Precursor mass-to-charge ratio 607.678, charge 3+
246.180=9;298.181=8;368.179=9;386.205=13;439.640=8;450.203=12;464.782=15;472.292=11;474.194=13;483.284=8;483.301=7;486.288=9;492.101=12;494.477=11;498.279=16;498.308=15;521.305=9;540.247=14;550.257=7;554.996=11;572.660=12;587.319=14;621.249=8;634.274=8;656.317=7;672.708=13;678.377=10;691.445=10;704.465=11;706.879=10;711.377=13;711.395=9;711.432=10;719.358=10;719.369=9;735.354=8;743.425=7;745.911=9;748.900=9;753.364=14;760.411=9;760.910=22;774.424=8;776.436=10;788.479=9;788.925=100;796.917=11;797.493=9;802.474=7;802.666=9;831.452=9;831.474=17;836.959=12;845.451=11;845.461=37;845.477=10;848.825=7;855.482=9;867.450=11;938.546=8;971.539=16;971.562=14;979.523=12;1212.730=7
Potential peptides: {"SPLGKDLLFKDSAFGLL": 0.90}
Matched intensity: 29% | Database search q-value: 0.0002 | Protein match: Serotransferrin (Tf, Q921I1) | Location: 306-322 | Protein's organism: Mus musculus | Measured neutral mass: 1820.012 Da
Identified fragments:
ion	m/z
b3	298.181
b5	483.284
b7	711.395
b9	971.562
b9^2	486.288
b14^2	760.411
b15^2	788.925
b16^2	845.461
y9-H2O	979.523
b13-NH3^2	678.377
b16-NH3^2	836.959

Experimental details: The sample derives from Mus musculus. Sample details: material: liver; extract: endogenous peptide extract. No protease was added before measurement. The mass spectrometer was timsTOF HT.